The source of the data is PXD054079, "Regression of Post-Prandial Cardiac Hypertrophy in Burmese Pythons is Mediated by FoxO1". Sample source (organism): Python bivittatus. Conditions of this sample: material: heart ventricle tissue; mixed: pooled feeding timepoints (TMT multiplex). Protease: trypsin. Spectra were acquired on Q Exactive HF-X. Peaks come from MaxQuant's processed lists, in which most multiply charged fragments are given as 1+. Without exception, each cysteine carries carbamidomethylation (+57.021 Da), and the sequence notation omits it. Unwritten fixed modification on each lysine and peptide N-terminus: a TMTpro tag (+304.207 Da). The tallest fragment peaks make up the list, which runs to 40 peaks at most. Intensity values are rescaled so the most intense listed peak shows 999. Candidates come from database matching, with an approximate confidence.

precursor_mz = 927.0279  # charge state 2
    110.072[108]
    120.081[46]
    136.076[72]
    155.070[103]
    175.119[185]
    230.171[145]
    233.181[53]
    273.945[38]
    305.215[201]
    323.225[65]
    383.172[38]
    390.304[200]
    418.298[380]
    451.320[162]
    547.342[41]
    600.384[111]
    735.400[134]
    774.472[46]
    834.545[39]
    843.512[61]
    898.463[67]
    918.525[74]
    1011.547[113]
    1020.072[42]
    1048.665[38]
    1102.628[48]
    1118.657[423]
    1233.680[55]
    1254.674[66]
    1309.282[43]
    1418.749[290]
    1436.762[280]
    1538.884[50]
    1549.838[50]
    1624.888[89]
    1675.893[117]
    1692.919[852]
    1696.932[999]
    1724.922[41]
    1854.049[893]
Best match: LW(ox)DYLLELLQAR
Posterior probability: 90%
Modifications: oxidation on W2
Elemental formula: C81[13C]7H138N18[15N]2O23
Mass error: -0.4 ppm
Share of listed intensity explained: 28%
Cleavages seen: 7 of 11
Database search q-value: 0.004
Taxon: Python bivittatus
Order not shown by the fragments: L6-E7, L8-A11
Annotated peaks:
- immonium Y, 136.076
- y1+, 175.119
- tag ion, 305.215
- a1+, 390.304
- b1+, 418.298
- y5+, 600.384
- b3+, 735.400
- b4+, 898.463
- b5+, 1011.547
- y9+, 1118.657
- y10+, 1233.680